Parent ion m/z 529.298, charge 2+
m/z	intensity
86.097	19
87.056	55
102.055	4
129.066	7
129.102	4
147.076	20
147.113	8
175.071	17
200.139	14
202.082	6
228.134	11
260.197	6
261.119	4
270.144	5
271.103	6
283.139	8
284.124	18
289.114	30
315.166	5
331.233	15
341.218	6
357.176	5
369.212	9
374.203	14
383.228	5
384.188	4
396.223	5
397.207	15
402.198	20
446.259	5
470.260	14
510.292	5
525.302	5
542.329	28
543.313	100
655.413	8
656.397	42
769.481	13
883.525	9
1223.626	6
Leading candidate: SSNLIPN[+0.9840]ALK
Match probability: 99%
Theoretical neutral mass: 1056.5815 Da
Matched intensity: 80%
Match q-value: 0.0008
From protein: Peptide/opine/nickel ABC uptake transporter, substrate-binding protein (NCAV_0776, A0A2K5AQR5)
Residues: 618-627
Observed mass: 1056.581 Da
Residues whose order the peaks leave open: none
Peak annotations: 147.11 is y1 | 260.20 is y2 | 331.23 is y3 | 446.26 is y4 | 543.31 is y5 | 656.40 is y6 | 769.48 is y7 | 883.53 is y8 | 175.07 is b2 | 289.11 is b3 | 402.20 is b4 | 129.10 is y1-18 | 271.10 is b3-18 | 384.19 is b4-18 | 147.08 is a2 | 261.12 is a3 | 374.20 is a4 | 200.14 is internal-NL-28 | 202.08 is internal-SN | 228.13 is internal-NL | 284.12 is internal-PN[+0.9840]A | 315.17 is internal-SNL | 341.22 is internal-NLI | 397.21 is internal-IPN[+0.9840]A | 86.10 is immonium L/I | 87.06 is immonium N

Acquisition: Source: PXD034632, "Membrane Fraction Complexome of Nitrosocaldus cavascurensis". This sample is of Candidatus Nitrosocaldus cavascurensis origin. Experimental condition: material: cell membrane fraction; medium: freshwater medium with 1 mM ammonium chloride and 1 mM pyruvate; setting: bioreactor batch culture at 68 °C, pH 7.0; extract: n-dodecyl-beta-D-maltoside solubilized membrane proteins, blue-native PAGE gel bands. The peptides result from digestion with trypsin. The instrument in this experiment was Q Exactive HF. Processing: isotope clusters collapsed and converted to charge 1; other peaks left as measured.